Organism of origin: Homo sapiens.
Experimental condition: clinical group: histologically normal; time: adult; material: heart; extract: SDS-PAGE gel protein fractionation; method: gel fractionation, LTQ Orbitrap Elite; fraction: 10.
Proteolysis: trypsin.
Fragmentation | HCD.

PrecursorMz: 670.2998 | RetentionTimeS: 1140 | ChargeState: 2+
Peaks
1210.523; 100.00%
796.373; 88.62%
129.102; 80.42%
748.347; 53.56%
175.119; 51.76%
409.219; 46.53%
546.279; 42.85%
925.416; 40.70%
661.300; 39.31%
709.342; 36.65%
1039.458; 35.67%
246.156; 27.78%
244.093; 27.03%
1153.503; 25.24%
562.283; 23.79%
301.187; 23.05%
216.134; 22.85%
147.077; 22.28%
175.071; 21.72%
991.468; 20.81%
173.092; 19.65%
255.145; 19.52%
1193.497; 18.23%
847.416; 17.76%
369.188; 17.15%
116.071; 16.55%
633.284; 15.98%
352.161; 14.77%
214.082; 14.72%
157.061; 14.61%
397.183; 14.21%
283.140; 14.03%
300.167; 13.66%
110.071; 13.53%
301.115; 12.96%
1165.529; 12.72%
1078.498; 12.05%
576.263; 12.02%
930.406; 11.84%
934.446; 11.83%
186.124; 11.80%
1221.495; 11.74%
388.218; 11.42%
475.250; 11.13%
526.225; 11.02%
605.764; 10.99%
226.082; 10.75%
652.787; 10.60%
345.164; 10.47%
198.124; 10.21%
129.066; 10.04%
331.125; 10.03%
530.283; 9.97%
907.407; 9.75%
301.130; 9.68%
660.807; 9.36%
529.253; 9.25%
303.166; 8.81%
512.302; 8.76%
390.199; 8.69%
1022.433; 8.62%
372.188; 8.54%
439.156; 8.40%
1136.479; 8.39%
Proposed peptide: KGNNESYHYAR with an M+1 precursor
Match probability: 90%
Calculated mass: 1337.6113 Da
Share of listed intensity explained: 54%
Source protein: 1,4-alpha-glucan-branching enzyme (GBE1, Q04446)
Organism: Homo sapiens
Neutral mass: 1338.585 Da (M+1 peak)
Ion assignments:
1210.523	y10
796.373	y6
175.119	y1
409.219	y3
546.279	y4
925.416	y7
661.300	precursor-NH3(2+)
709.342	y5
1039.458	y8
246.156	y2
244.093	int(NE)
1153.503	y9
1193.497	y10-NH3
283.140	b3-NH3
300.167	b3
110.071	immonium H
930.406	b8
186.124	b2
526.225	b5-NH3
605.764	y10(2+)
226.082	int(NE-H2O)
331.125	int(NES)
907.407	y7-H2O
301.130	int(YH)
660.807	precursor-H2O(2+)
529.253	y4-NH3
1022.433	y8-NH3
1136.479	y9-NH3